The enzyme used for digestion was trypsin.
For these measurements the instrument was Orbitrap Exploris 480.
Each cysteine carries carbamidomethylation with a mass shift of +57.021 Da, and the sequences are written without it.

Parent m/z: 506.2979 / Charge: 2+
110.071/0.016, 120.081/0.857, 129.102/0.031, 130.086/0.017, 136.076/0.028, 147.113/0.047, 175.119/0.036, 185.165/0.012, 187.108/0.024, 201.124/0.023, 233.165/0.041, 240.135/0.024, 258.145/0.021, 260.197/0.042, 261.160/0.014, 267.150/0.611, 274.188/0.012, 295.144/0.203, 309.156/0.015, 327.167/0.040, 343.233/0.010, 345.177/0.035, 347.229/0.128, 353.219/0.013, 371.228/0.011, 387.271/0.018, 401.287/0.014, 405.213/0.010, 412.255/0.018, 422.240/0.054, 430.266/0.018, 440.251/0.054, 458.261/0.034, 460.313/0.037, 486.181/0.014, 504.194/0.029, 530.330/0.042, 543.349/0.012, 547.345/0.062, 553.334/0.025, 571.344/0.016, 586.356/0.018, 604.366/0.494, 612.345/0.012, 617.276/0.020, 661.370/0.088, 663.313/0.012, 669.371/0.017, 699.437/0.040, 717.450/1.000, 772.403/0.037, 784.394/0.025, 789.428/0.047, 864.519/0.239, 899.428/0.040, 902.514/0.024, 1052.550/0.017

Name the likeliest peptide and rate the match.
- FFLGSISLK | near certain, 99%

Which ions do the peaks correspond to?
120.081: imm. F, 129.102: y1-H2O, 130.086: y1-NH3, 147.113: y1, 201.124: internal SI, 233.165: internal FL-CO, 240.135: internal LGS-H2O, 258.145: internal LGS, 260.197: y2, 261.160: internal FL, 267.150: a2, 295.144: b2, 345.177: internal GSIS, 347.229: y3, 371.228: internal LGSI, 405.213: internal FLGS, 460.313: y4, 547.345: y5, 586.356: y6-H2O, 604.366: y6, 699.437: y7-H2O, 717.450: y7, 864.519: y8

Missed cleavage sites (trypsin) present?
No missed cleavages.

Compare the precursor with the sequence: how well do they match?
+1.2 ppm, based on a calculated m/z of 506.2973.

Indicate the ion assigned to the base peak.
m/z 717.450 is identified as y7, representing the last 7 residues (LGSISLK), charge 1+.

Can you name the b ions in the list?
b2.